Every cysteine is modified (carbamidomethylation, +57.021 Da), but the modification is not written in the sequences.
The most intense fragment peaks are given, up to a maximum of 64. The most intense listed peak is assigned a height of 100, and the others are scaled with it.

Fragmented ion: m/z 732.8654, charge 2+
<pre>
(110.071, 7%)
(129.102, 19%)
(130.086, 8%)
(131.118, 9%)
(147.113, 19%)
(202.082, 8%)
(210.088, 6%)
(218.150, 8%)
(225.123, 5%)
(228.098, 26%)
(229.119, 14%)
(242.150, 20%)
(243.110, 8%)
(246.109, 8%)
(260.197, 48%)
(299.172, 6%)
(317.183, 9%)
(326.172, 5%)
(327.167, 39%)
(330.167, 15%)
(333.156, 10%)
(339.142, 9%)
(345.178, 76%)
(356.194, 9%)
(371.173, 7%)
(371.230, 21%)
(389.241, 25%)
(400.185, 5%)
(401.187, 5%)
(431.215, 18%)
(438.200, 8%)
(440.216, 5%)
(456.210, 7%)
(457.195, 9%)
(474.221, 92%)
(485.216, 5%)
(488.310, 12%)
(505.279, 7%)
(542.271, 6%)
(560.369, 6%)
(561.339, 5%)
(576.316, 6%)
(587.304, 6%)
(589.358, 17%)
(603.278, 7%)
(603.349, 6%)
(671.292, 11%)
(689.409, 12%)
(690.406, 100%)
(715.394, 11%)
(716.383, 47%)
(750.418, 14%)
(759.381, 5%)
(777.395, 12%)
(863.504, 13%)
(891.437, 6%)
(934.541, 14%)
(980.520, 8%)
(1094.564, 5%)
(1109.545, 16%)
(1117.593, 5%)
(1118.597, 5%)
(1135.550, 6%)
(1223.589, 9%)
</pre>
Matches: unidentified

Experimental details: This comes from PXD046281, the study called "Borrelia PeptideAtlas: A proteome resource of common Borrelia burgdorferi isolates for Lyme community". Derived from Borreliella burgdorferi. Sample conditions: run type: fraction series; strain: B31-5A4; extract: total proteome, high pH reversed-phase fractionation; fraction: fraction 5.